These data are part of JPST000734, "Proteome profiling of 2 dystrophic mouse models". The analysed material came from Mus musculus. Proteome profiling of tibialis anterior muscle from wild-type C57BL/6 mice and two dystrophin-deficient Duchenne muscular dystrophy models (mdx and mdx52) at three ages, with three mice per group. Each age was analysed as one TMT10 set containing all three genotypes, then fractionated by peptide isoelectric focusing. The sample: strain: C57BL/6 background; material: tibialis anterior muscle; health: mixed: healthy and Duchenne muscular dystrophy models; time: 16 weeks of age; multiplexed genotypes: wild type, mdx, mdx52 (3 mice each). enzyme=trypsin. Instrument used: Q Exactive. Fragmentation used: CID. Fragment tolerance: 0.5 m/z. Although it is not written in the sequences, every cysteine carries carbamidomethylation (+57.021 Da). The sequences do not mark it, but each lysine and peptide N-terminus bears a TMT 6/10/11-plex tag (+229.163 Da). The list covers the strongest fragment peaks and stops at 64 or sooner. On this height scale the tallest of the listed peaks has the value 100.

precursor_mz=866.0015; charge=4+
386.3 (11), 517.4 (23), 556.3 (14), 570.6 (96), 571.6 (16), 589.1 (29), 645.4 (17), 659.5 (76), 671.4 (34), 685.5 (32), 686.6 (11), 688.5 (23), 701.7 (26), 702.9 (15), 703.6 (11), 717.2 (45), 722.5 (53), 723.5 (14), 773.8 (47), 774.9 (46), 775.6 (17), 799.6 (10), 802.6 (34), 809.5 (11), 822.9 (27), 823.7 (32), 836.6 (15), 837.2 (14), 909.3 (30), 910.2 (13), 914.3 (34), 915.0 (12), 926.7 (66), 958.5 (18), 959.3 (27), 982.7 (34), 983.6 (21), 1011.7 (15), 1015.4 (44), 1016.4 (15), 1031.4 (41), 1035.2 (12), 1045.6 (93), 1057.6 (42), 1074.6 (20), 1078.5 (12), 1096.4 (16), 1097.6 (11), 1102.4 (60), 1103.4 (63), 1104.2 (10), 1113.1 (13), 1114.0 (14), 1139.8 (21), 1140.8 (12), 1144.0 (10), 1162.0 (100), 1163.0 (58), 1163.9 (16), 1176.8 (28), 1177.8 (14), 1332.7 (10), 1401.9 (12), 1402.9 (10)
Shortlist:
#1 EASPAPKPPVLVSPSGSPQPKPGPPQAR (confidence 99%)
PTMs: only the fixed ones
Calculated mass: 3459.9811 Da
Bond coverage: 11 of 27
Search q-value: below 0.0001
Protein: Junctional sarcoplasmic reticulum protein 1 (Jsrp1, Q3MI48)
Protein positions: 173-200
Organism: Mus musculus
Annotation: {"y21++": 1162.0, "b7++": 570.6, "y23+++": 926.7, "y7": 722.5, "b11++ or y13++": 773.8, "b10++": 717.2, "y18++": 1015.4, "y25+++": 982.7, "b21+++": 914.3, "b5": 685.5, "y16++": 909.3, "y9++": 589.1, "y9": 1176.8, "y11++": 701.7, "b3": 517.4, "b7": 1139.8, "y17++ or b15++": 958.5, "y26+++": 1011.7, "y9 isotope": 1177.8, "y7 isotope": 723.5, "y20++": 1113.1, "b7 isotope": 1140.8, "y27+++": 1035.2, "y11": 1401.9, "b5 isotope": 686.6, "y11 isotope": 1402.9}